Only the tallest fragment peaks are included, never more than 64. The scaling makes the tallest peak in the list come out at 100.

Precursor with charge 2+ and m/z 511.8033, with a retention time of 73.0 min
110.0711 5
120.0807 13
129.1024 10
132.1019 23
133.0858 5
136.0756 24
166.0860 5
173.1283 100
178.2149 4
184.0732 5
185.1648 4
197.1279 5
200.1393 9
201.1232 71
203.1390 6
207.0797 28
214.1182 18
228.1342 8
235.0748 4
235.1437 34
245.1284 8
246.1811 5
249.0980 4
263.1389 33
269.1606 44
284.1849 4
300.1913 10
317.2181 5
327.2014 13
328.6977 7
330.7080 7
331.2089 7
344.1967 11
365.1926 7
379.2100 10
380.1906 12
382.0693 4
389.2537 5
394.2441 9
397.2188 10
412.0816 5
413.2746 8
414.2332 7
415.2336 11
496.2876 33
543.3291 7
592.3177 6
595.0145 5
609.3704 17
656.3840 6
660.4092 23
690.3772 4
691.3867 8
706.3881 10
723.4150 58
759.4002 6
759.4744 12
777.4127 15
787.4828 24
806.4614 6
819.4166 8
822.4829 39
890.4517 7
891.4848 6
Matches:
- SLVNIVQHI - 0.99
Molecular formula: C46H79N13O13
Precursor mass error: +0.0 ppm
Matched intensity: 54%
Backbone bonds with an ion: 7 of 8
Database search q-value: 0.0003
Fragment ions: 110.0711 imm. H, 132.1019 y1, 173.1283 a2, 200.1393 int NI-CO, 201.1232 b2, 214.1182 int VN, 228.1342 int NI, 269.1606 y2, 300.1913 b3, 327.2014 int LVN, 365.1926 int VQH, 379.2100 y3-H2O, 380.1906 y3-NH3, 397.2188 y3, 414.2332 b4, 496.2876 y4, 609.3704 y5, 706.3881 y6-NH3, 723.4150 y6, 822.4829 y7

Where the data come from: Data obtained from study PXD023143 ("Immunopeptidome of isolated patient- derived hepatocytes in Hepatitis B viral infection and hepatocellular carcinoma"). Organism of origin: Homo sapiens. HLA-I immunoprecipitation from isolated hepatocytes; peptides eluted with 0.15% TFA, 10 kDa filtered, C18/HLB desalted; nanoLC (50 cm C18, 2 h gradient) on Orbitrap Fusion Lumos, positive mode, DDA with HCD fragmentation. Experimental condition: extract: HLA-I bound peptides (immunoprecipitation). Digestion protocol: none (no protease). The fragmentation method was HCD, and the measurements were made on Orbitrap Fusion Lumos.